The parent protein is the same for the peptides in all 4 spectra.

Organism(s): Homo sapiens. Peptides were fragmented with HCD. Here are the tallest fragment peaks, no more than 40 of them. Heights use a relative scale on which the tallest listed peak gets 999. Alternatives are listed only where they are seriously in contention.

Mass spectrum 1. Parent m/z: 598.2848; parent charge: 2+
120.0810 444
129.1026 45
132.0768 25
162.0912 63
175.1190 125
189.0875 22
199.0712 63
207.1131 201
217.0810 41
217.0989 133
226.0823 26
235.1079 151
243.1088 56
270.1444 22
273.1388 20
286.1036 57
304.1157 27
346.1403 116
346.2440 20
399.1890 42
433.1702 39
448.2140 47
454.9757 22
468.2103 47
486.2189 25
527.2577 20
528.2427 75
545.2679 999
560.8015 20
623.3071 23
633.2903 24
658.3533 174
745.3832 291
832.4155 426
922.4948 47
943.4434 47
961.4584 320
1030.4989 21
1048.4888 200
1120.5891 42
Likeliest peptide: FSESSLPTGDR
Certainty: very high
Other possibilities: -
Fragment annotation:
| m/z | ion |
|---|---|
| 120.08 | immonium F |
| 175.12 | y1 |
| 189.09 | SE-CO internal |
| 199.07 | SE-H2O internal |
| 207.11 | a2 |
| 217.08 | SE internal |
| 217.10 | b2-H2O |
| 235.11 | b2 |
| 273.14 | y5²⁺ |
| 286.10 | SES-H2O internal |
| 304.12 | SES internal |
| 346.14 | b3-H2O |
| 433.17 | b4-H2O |
| 448.21 | y4 |
| 527.26 | y5-H2O |
| 528.24 | y5-NH3 |
| 545.27 | y5 |
| 633.29 | b6-H2O |
| 658.35 | y6 |
| 745.38 | y7 |
| 832.42 | y8 |
| 943.44 | y9-H2O |
| 961.46 | y9 |
| 1048.49 | y10 |

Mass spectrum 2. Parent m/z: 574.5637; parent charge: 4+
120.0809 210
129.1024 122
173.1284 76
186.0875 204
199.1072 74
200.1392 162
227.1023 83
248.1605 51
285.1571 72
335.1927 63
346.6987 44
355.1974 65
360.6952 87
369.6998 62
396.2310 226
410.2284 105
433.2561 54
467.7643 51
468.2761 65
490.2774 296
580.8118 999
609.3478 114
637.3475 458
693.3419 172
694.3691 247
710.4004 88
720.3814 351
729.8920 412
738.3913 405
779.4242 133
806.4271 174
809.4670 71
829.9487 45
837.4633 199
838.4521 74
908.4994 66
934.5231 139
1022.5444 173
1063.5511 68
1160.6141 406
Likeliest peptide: RLYGFTVANIPEKIEQTSTK
Certainty: very high
Other possibilities: -
Fragment annotation:
| m/z | ion |
|---|---|
| 120.08 | immonium F |
| 129.10 | y1-H2O |
| 186.09 | AN internal |
| 199.11 | PE-CO internal |
| 227.10 | PE internal |
| 248.16 | y2 |
| 285.16 | VAN internal |
| 335.19 | y3 |
| 355.20 | y9³⁺ |
| 360.70 | b6-H2O²⁺ |
| 369.70 | b6²⁺ |
| 410.23 | b7-H2O²⁺ |
| 433.26 | b3 |
| 467.76 | y8²⁺ |
| 490.28 | b4 |
| 580.81 | y10²⁺ |
| 609.35 | a5 |
| 637.35 | b5 |
| 693.34 | y6 |
| 694.37 | y12²⁺ |
| 710.40 | a6 |
| 720.38 | b6-H2O |
| 729.89 | y13²⁺ |
| 738.39 | b6 |
| 779.42 | y14²⁺ |
| 806.43 | y7 |
| 809.47 | a7 |
| 829.95 | y15²⁺ |
| 837.46 | b7 |
| 908.50 | b8 |
| 934.52 | y8 |
| 1022.54 | b9 |
| 1063.55 | y9 |
| 1160.61 | y10 |

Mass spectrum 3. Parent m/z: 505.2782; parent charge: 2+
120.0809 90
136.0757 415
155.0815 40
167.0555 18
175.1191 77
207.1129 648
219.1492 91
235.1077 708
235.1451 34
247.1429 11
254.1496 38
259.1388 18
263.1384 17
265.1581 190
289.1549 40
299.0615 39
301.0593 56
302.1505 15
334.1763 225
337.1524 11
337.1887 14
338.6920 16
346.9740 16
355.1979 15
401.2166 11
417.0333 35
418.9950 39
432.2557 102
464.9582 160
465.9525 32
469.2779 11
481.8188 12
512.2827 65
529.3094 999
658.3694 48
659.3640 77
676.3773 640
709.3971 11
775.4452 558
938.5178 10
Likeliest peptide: AYVFPGVTR
Certainty: very high
Other possibilities: -
Fragment annotation:
| m/z | ion |
|---|---|
| 120.08 | immonium F |
| 136.08 | immonium Y |
| 155.08 | PG internal |
| 175.12 | y1 |
| 207.11 | a2 |
| 219.15 | VF-CO internal |
| 235.11 | b2 |
| 235.15 | YV-CO internal |
| 247.14 | VF internal |
| 254.15 | PGV internal |
| 259.14 | y2-NH3 |
| 263.14 | YV internal |
| 265.16 | y5²⁺ |
| 302.15 | FPG internal |
| 334.18 | b3 |
| 338.69 | y6²⁺ |
| 355.20 | PGVT internal |
| 401.22 | VFPG internal |
| 432.26 | y4 |
| 512.28 | y5-NH3 |
| 529.31 | y5 |
| 658.37 | y6-H2O |
| 676.38 | y6 |
| 775.45 | y7 |
| 938.52 | y8 |

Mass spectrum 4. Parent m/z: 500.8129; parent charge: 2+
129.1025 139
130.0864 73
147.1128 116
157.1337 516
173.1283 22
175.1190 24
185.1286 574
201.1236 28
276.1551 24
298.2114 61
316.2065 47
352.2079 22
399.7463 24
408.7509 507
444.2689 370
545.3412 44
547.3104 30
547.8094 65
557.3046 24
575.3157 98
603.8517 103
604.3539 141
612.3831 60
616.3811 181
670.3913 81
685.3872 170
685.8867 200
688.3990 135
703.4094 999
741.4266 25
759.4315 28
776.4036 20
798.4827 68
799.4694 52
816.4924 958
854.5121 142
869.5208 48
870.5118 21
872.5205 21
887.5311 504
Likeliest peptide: LALSARLEK
Certainty: very high
Other possibilities: -
Fragment annotation:
| m/z | ion |
|---|---|
| 129.10 | y1-H2O |
| 130.09 | y1-NH3 |
| 147.11 | y1 |
| 157.13 | a2 |
| 173.13 | LS-CO internal |
| 185.13 | b2 |
| 201.12 | LS internal |
| 276.16 | y2 |
| 298.21 | b3 |
| 352.21 | y6²⁺ |
| 399.75 | y7-H2O²⁺ |
| 408.75 | y7²⁺ |
| 444.27 | y8²⁺ |
| 545.34 | y4 |
| 612.38 | b6 |
| 616.38 | y5 |
| 703.41 | y6 |
| 798.48 | y7-H2O |
| 799.47 | y7-NH3 |
| 816.49 | y7 |
| 854.51 | b8 |
| 869.52 | y8-H2O |
| 870.51 | y8-NH3 |
| 887.53 | y8 |

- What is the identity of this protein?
  Speriolin-like protein (SPATC1L, Q9H0A9).

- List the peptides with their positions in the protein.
  FSESSLPTGDR (163-173), AYVFPGVTR (209-217), RLYGFTVANIPEKIEQTSTK (217-236), LALSARLEK (255-263).

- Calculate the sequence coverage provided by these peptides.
  48/340 residues (14%).